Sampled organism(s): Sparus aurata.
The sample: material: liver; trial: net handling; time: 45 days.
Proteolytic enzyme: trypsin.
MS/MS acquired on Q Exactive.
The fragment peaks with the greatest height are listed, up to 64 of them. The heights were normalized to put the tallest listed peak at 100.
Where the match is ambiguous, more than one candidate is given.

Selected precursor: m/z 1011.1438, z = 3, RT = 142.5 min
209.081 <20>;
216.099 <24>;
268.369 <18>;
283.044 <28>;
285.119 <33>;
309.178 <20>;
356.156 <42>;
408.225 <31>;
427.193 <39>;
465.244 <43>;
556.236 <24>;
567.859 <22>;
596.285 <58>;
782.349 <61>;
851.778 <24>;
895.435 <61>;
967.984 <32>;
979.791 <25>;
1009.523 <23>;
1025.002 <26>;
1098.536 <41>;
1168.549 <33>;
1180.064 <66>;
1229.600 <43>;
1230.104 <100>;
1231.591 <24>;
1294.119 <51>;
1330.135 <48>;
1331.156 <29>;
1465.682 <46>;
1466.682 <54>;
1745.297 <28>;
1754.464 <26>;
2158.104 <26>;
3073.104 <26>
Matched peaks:
* 408.225 = y4+
* 465.244 = y5+
* 596.285 = y6+
* 782.349 = y8+
* 895.435 = y9+
* 1168.549 = y11+
* 1465.682 = y14+
* 1025.002 = y19++
* 1098.536 = y20++
* 1180.064 = y21++
* 1229.600 = y22++
* 1294.119 = y23++
* 356.156 = b4-H2O+
* 427.193 = b5-H2O+
* 556.236 = b6-H2O+
* 216.099 = int(NT)
* 1230.104 = y22++ M+1
* 1466.682 = y14+ M+1
Interpretation: ASNTAEVYFDNVRVPAEC[Carbamidomethyl]LLGEMGGGFK
Match confidence: 90%
Modified residues: carbamidomethylation on C18
Precursor error: -3.9 ppm
Explained intensity: 65%
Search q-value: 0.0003
Order not shown by the fragments: A1-A5, D10-V14, P15-E17, C18-L19, G21-E22, G25-K28